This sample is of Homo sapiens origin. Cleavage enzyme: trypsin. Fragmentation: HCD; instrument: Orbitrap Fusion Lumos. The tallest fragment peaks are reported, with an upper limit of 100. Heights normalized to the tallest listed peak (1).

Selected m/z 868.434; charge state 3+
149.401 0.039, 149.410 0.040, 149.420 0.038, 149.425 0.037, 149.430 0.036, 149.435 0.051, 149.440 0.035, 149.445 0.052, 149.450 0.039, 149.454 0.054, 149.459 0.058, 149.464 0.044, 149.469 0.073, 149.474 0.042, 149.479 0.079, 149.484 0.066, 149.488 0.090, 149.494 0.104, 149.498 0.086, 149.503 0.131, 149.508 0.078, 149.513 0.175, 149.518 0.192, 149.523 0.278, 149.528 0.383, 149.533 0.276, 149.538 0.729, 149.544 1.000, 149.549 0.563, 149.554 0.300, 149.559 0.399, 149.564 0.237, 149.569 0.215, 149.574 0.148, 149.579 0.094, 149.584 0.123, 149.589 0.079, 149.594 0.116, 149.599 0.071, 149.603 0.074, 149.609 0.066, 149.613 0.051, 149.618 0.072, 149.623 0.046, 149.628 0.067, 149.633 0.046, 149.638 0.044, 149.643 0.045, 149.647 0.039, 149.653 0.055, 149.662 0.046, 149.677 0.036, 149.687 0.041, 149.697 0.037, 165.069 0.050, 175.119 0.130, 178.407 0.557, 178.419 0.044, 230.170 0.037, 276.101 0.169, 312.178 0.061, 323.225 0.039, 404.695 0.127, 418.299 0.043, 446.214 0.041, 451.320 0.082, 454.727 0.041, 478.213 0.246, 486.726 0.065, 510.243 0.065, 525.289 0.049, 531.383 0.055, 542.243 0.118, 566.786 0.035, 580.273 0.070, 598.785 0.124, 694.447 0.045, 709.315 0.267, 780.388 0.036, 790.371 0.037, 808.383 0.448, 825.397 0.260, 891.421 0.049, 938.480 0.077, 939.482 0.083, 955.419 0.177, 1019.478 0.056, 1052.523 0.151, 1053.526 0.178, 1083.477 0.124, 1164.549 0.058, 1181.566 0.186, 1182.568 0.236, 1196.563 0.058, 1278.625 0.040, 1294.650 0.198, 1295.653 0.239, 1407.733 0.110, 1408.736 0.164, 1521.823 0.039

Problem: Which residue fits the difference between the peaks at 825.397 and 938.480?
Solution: The match is leucine or isoleucine (L/I): gap 113.083, residue mass 113.084.

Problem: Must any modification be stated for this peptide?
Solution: Yes, specifically a TMTpro tag on the N-terminus, carbamidomethylation on C1 and oxidation on M5.

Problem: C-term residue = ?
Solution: The residue is arginine (R).

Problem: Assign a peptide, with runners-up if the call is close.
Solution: [+304.2071]-C[+57.0215]DEVM[+15.9949]QLLLENLGNENVHR
Confidence in the match: 99%

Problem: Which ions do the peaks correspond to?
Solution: 175.119 y1+; 312.178 y2+; 525.289 y4+; 580.273 b2+; 709.315 b3+; 780.388 a4+; 790.371 b4-H2O+; 808.383 b4+; 825.397 y7+; 891.421 b5-CH4SO+; 938.480 y8+; 939.482 y16-NH3++; 955.419 b5+; 1019.478 b6-CH4SO+; 1052.523 y9+; 1053.526 y9+ M+1; 1083.477 b6+; 1164.549 y10-NH3+; 1181.566 y10+; 1182.568 y10+ M+1; 1196.563 b7+; 1294.650 y11+; 1295.653 y11+ M+1; 1407.733 y12+; 1408.736 y12+ M+1